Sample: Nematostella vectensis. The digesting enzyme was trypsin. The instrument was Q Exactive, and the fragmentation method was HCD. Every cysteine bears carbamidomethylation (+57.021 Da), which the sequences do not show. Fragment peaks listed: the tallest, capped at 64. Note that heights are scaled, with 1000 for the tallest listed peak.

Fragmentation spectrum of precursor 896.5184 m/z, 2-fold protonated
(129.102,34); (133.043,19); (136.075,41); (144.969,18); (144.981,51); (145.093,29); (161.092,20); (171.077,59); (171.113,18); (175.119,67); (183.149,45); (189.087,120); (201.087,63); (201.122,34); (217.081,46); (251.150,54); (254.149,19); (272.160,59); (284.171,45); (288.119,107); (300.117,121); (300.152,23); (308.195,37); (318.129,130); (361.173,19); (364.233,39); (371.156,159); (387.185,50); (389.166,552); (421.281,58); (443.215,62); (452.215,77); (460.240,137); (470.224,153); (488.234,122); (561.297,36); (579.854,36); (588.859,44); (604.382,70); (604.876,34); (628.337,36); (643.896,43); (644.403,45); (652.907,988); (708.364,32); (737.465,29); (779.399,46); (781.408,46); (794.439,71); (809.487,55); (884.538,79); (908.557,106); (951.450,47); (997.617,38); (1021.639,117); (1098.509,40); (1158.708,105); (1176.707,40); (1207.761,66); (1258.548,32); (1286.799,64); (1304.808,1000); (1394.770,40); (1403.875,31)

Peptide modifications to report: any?
Modifications to report: none.

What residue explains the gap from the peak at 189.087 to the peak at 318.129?
A residue mass of 129.043, that of glutamate (E), matches the observed gap of 129.042.

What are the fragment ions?
y1-H2O	129.102
a2	161.092
b2-H2O	171.077
internal-AV	171.113
b2	189.087
internal-EA	201.087
internal-SE	217.081
internal-LH	251.150
y2	284.171
internal-SEA	288.119
b3-H2O	300.117
internal-PPI	308.195
b3	318.129
a4	361.173
b4-H2O	371.156
internal-SEAV	387.185
b4	389.166
internal-PPII	421.281
a5	460.240
b5-H2O	470.224
b5	488.234
y10++	604.382
y11++	652.907
y6	737.465
y7	884.538
y8	997.617
y10	1207.761
y11	1304.808
y12	1403.875

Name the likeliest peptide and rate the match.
{"TSEAVPPIIFLQVLHK": "confident, 99%"}